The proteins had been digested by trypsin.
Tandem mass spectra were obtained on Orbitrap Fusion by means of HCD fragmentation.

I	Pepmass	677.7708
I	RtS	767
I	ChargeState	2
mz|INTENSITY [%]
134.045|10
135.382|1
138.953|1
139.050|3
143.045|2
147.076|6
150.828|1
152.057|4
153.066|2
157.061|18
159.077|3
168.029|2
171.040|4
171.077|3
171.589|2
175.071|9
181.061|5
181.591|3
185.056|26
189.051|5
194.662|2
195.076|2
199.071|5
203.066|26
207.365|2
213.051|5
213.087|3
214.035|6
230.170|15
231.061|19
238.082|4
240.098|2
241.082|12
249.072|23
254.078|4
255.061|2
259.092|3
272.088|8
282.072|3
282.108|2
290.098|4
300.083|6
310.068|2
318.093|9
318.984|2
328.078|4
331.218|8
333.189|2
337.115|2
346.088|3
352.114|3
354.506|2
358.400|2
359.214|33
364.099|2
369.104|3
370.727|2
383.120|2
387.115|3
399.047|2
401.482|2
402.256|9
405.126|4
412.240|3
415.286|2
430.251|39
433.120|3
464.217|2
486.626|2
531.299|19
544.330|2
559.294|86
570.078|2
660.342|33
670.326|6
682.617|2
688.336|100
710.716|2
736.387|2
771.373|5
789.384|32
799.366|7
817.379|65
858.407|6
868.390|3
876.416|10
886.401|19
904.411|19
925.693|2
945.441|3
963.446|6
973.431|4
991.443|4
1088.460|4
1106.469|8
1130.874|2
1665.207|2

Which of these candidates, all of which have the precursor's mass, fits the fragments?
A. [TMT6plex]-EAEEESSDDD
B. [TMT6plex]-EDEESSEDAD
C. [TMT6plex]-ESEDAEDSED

[TMT6plex]-EAEEESSDDD, labeled A. How many b and y ions match? 11 for A, 2 for B and 2 for C.

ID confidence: very strong
Annotated peaks: {"y1": 134.045, "int. SS-CO": 147.076, "int. SS-H2O": 157.061, "int. SS": 175.071, "int. SD-H2O": 185.056, "int. SD": 203.066, "intact tag": 230.170, "y2-H2O": 231.061, "int. EE-H2O": 241.082, "y2": 249.072, "int. EE": 259.092, "int. SSD-H2O": 272.088, "int. SSD": 290.098, "int. SDD-H2O": 300.083, "int. SDD": 318.093, "a1": 331.218, "y3-H2O": 346.088, "b1": 359.214, "y3": 364.099, "a2": 402.256, "int. SSDD": 405.126, "b2-H2O": 412.240, "b2": 430.251, "y4-H2O": 433.120, "a3": 531.299, "b3": 559.294, "a4": 660.342, "b4-H2O": 670.326, "b4": 688.336, "a5": 789.384, "b5-H2O": 799.366, "b5": 817.379, "a6": 876.416, "b6-H2O": 886.401, "b6": 904.411, "a7": 963.446, "b7-H2O": 973.431, "b7": 991.443, "b8-H2O": 1088.460, "b8": 1106.469}